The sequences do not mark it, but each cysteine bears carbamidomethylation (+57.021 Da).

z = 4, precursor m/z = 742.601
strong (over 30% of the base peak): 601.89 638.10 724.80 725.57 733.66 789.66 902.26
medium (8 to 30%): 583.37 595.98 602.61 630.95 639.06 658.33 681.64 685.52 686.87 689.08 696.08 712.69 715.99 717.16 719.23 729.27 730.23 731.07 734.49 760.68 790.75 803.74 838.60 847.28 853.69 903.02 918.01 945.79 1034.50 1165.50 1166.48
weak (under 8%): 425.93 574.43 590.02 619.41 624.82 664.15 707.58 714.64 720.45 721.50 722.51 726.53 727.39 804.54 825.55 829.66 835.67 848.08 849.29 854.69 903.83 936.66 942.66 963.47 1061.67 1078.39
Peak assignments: [(583.37, "b(10)^2"), (601.89, "y(17)^3"), (630.95, "y(18)^3"), (638.10, "y(11)^2"), (681.64, "y(12)^2"), (686.87, "b(13)-H2O^2"), (696.08, "b(13)^2"), (715.99, "y(13)-H2O^2"), (724.80, "y(13)^2"), (760.68, "b(14)^2"), (789.66, "y(14)^2"), (803.74, "b(15)^2"), (838.60, "b(16)-H2O^2"), (847.28, "b(16)^2"), (853.69, "y(16)^2"), (902.26, "y(17)^2"), (945.79, "y(18)^2"), (1078.39, "b(9)"), (1165.50, "b(10)"), (1166.48, "b(10) isotope")]
Peptide call: TEEHGYTMESPGAESSPPN[Deamidated]RPLIDVPR
Conf.: 0.80

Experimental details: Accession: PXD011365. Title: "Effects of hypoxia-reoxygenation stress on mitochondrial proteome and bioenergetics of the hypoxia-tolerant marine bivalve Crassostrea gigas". The sample derives from Magallana gigas. The sample: material: gill mitochondria; extract: phosphoprotein-enriched mitochondrial proteins. Digestion was done with trypsin. The fragment scans are low resolution (about ±0.5 m/z).